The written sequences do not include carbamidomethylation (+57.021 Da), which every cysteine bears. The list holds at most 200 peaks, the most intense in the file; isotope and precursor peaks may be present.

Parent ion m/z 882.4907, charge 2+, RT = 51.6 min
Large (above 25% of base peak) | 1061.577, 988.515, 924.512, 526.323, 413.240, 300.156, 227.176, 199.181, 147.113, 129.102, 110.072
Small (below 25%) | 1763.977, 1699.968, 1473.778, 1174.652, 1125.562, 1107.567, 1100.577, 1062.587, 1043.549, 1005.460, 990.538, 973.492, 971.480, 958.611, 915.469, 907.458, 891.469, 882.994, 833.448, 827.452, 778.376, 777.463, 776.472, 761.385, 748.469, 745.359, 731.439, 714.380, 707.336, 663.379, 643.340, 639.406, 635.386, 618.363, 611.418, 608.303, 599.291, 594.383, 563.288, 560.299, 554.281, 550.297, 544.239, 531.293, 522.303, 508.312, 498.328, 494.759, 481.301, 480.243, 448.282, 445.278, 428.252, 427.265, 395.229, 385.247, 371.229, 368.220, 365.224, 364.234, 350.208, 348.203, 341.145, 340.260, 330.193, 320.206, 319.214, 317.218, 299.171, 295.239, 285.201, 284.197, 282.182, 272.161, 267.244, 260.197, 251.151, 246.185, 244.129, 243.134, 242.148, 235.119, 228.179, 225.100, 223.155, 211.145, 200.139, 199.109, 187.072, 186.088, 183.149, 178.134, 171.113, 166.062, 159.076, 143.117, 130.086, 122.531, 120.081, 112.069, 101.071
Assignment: ILGELIHPIAM(ox)DQGLK
Match probability: 0.99
Runners-up: none close
Modifications: oxidation on M11
Calculated mass: 1762.9651 Da
Precursor mass error: +1.0 ppm
Share of listed intensity explained: 81%
Bond coverage: 14 of 15
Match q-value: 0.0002
Source protein: Elongation factor Tu (tuf, S5ZR24)
Observed mass: 1762.967 Da
Stretches of unproven order: none
Fragment assignments:
147.11: y1
260.20: y2
317.22: y3
445.28: y4
560.30: y5
707.34: y6
778.38: y7
891.47: y8
988.52: y9
494.76: y9²⁺
1125.56: y10
563.29: y10²⁺
227.18: b2
284.20: b3
413.24: b4
526.32: b5
639.41: b6
776.47: b7
129.10: y1-H2O
130.09: y1-NH3
427.27: y4-H2O
428.25: y4-NH3
643.34: y6-CH4SO
714.38: y7-CH4SO
924.51: y9-CH4SO
971.48: y9-NH3
1061.58: y10-CH4SO
1107.57: y10-H2O
531.29: y10-CH4SO²⁺
554.28: y10-H2O²⁺
1174.65: y11-CH4SO
395.23: b4-H2O
508.31: b5-H2O
199.18: a2
385.25: a4
498.33: a5
748.47: a7
1763.98: precursor
143.12: int(LG-CO)
159.08: int(GE-CO)
171.11: int(LG)
183.15: int(PI-CO)
186.09: int(QG)
187.07: int(GE)
211.15: int(PI)
223.16: int(IH-CO)
235.12: int(HP)
243.13: int(EL)
251.15: int(IH)
282.18: int(PIA)
299.17: int(QGL)
300.16: int(LGE)
348.20: int(IHP)
364.23: int(LIH)
101.07: imm. Q
110.07: imm. H
228.18: b2 isotope
285.20: b3 isotope
1062.59: y10-CH4SO isotope

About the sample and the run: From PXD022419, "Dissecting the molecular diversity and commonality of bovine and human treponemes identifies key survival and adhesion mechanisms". Sample conditions: organism: Treponema pedis; material: cell pellet. The protease here was trypsin. Tandem mass spectra were obtained on Q Exactive.